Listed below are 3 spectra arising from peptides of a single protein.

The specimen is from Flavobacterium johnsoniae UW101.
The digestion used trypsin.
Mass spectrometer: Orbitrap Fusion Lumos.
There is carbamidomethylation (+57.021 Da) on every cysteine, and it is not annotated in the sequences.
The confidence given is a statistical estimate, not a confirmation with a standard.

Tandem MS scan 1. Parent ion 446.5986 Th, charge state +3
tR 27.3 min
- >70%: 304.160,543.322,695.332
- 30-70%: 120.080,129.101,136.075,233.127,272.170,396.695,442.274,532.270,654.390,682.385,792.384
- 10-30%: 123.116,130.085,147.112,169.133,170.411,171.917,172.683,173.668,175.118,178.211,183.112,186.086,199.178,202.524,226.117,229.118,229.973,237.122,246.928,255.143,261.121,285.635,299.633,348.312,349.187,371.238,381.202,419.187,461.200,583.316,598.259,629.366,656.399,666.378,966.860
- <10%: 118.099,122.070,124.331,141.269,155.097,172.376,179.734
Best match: EVRPTVITAVPR, 0.99
Fragment annotation:
y5 543.322
b6 682.385
y4 442.274
b4-17^2 233.127
y2 272.170
a6 654.390
y2-17 255.143
y1 175.118
y3 371.238
y6 656.399
b5 583.316
b2 229.118
Probably mixed in: VPYLDER, charge 2, m/z 446.23; its peaks: y2 304.160, y3 419.187, y4 532.270, y5 695.332, y6 792.384

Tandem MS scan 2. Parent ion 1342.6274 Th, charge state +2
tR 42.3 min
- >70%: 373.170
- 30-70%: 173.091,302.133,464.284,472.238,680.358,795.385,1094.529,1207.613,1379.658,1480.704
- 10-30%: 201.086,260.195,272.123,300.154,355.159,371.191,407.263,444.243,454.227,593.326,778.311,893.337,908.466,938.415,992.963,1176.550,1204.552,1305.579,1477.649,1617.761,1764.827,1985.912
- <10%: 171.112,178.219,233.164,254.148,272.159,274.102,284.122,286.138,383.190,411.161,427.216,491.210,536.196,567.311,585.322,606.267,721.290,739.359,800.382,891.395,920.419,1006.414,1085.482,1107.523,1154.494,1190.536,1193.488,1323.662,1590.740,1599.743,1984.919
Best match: TAEAVIDGYFHTGDIGEIDSEGFLK, 0.99
Fragment annotation:
b4 373.170
y6 680.358
b3 302.133
y4 464.284
b5 472.238
y10 1094.529
b2 173.091
y11 1207.613
y13 1379.658
y14 1480.704
y7 795.385
b4-18 355.159
y2 260.195
y15 1617.761
b5-18 454.227
y8 908.466
b11 1204.552
a5 444.243
int(AEA) 272.123
int(AE) 201.086
y18 isotope 1985.912
b14 1477.649
y18^2 992.963
y16 1764.827
int(EAV) 300.154
y5 593.326
y3 407.263
int(AEAV) 371.191
int(HTGD) 411.161
b3-18 284.122
b6 585.322
b8-18 739.359
y15-18^2 800.382
y18 1984.919
int(TGD) 274.102
y15-18 1599.743
int(IDG) 286.138
b6-18 567.311
b15 1590.740
int(AV) 171.112

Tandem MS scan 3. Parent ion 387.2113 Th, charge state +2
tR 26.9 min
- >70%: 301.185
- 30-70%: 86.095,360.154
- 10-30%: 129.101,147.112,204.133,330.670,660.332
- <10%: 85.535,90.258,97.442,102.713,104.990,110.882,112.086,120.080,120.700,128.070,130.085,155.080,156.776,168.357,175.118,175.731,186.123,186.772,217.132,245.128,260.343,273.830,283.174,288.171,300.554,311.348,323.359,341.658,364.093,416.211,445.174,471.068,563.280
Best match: IPFDPGK, 0.99
Fragment annotation:
y3 301.185
int(PFD) 360.154
imm L/I 86.095
y2 204.133
y6 660.332
y1 147.112
y1-18 129.101
y6^2 330.670
y5 563.280
int(PF-28) 217.132
y4 416.211
y1-17 130.085
y2-18 186.123
y3-18 283.174
imm F 120.080
int(PF) 245.128
int(PG) 155.080

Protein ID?
AMP-dependent synthetase and ligase (Fjoh_4728, A5FAN8).

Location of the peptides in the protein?
IPFDPGK (209-215), EVRPTVITAVPR (258-269), TAEAVIDGYFHTGDIGEIDSEGFLK (424-448).

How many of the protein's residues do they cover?
44 of the 592 residues, or 7%.